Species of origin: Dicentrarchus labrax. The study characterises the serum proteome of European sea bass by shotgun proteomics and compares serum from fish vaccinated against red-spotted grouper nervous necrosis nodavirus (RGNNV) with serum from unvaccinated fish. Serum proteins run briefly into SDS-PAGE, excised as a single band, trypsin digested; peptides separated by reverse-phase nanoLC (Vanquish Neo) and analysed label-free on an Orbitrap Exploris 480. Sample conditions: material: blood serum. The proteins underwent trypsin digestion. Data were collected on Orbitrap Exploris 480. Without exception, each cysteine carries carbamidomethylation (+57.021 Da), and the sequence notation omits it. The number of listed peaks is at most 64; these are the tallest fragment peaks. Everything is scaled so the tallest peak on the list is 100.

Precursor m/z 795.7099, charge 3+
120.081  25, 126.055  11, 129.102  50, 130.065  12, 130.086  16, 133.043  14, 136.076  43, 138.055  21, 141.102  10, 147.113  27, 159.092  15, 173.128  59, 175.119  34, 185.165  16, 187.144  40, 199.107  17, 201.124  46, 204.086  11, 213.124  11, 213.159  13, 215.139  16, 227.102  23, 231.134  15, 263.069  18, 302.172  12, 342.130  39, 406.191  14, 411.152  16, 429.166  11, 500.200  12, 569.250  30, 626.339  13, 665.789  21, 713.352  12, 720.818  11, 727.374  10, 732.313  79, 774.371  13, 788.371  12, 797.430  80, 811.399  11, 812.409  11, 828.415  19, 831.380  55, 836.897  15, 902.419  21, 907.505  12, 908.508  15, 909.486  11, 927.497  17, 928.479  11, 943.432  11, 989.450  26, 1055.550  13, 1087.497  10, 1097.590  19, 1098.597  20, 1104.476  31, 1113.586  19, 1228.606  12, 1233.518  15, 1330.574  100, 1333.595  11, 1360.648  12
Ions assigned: 175.119: y1; 406.191: y3; 569.250: y4; 732.313: y5; 831.380: y6; 902.419: y7; 989.450: y8; 1104.476: y9; 1233.518: y10; 1330.574: y11; 665.789: y11²⁺; 201.124: b2; 302.172: b3; 828.415: b8; 927.497: b9; 1055.550: b10; 720.818: y12-H2O²⁺; 811.399: b8-NH3; 909.486: b9-H2O; 173.128: a2; 187.144: internal-TL-CO; 199.107: internal-PE-CO; 215.139: internal-TL; 227.102: internal-PE; 342.130: internal-PED; 500.200: internal-PEDSA; 133.043: imm. C(cam); 136.076: imm. Y; 812.409: b8-NH3+i
Suggested sequence: TVTLNGQNVQPEDSAVYYCAR
Estimated probability: 99%
Other possibilities: none close
Mods: only the fixed ones
Calculated monoisotopic mass: 2384.1067 Da
Precursor mass error: +0.5 ppm
Bonds covered: 14 of 20
Measured neutral mass: 2384.108 Da
Order not fixed by the main ion series: T1-V2, L4-N8, C19-A20